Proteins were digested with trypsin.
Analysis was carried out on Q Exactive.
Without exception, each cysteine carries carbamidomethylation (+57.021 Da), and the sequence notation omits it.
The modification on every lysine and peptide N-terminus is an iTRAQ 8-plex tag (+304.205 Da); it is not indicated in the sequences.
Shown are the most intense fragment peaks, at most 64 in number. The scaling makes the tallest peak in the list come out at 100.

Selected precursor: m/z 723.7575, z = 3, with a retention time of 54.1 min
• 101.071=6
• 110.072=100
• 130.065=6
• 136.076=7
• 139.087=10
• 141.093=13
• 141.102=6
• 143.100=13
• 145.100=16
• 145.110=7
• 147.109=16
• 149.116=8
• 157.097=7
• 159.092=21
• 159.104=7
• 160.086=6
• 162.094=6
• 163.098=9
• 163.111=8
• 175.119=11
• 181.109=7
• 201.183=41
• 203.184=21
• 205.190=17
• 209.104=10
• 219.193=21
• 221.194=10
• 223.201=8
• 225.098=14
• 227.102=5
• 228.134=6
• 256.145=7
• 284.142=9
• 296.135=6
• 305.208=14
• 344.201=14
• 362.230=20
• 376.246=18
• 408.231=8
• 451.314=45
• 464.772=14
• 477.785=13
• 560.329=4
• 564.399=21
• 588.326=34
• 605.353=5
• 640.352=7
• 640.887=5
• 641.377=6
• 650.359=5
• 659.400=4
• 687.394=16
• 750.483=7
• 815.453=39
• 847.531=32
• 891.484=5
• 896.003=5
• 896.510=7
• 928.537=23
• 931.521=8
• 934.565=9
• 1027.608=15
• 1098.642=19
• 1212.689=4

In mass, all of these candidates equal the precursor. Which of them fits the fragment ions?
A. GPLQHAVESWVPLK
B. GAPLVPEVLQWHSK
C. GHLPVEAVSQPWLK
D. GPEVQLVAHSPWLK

D fits best. b and y ions with a match: 3 for A, 2 for B, 5 for C and 12 for D.

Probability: 99%
Fragment annotation: 101.071 is immonium Q; 110.072 is immonium H; 159.092 is immonium W; 181.109 is AH-CO internal; 209.104 is AH internal; 225.098 is HS internal; 227.102 is PE internal; 228.134 is VQ internal; 296.135 is AHS internal; 362.230 is b1; 451.314 is y1; 560.329 is a3; 564.399 is y2; 588.326 is b3; 659.400 is a4; 687.394 is b4; 750.483 is y3; 815.453 is b5; 847.531 is y4; 896.003 is y13-NH3(2+); 896.510 is y13-NH3(2+) M+1; 928.537 is b6; 934.565 is y5; 1027.608 is b7; 1098.642 is b8